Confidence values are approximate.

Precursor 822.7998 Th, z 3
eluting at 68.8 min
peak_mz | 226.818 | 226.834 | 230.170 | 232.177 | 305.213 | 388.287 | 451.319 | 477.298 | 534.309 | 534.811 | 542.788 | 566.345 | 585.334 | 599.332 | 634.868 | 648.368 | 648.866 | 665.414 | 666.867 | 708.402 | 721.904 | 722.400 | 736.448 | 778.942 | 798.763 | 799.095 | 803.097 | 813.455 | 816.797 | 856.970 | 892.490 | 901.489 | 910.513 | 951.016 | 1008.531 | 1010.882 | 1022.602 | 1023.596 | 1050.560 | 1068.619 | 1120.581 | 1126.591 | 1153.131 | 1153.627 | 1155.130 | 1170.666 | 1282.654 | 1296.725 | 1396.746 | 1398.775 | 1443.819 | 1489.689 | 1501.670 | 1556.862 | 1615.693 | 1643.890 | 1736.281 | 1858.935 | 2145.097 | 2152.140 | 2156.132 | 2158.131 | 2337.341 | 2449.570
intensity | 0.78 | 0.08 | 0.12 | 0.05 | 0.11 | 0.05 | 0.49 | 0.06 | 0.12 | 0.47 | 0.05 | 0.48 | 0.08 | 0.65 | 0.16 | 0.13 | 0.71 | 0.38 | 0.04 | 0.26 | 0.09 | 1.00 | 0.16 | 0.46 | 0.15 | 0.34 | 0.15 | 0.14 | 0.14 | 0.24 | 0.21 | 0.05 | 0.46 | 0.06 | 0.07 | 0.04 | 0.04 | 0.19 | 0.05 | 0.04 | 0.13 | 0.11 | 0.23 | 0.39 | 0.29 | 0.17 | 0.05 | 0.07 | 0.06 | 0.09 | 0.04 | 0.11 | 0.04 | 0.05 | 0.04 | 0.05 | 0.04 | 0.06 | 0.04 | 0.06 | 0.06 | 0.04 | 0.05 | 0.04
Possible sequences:
1) (tmtpro)-SK(tmtpro)EDEVFLSSAVDK(tmtpro) (secure, 99%)
Formula: C91[13C]21H183N19[15N]6O35; Monoisotopic mass: 2465.3835 Da; Bond coverage: 10 of 13; Protein: Uncharacterized protein (Bd3693, Q6MH64); Species: Bdellovibrio bacteriovorus; Precursor neutral mass: 2465.378 Da
Fragment ions:
mz,ion
722.400,b7^2+
648.866,b6^2+
599.332,b5^2+
451.319,y1
566.345,y2
534.811,b4^2+
910.513,y6
778.942,b8^2+
665.414,y3
856.970,b10-H2O^2+
1023.596,y7
1170.666,y8
736.448,y4
813.455,b9-H2O^2+
816.797,precursor-H2O^3+
305.213,tag ion
1398.775,y10
1296.725,b6
1008.531,b13^2+
477.298,b3^2+
1556.862,b8
901.489,b11^2+
1068.619,b4

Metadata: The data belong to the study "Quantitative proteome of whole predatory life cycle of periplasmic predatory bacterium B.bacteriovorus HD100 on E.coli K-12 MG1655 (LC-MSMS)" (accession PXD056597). Species sampled: Bdellovibrio bacteriovorus HD100. Sample details: strain: HD100 and K-12 MG1655; material: cell pellet; genotype: wild type; medium: Ca/HEPES buffer. Digested with trypsin. Which instrument? Orbitrap Fusion Lumos.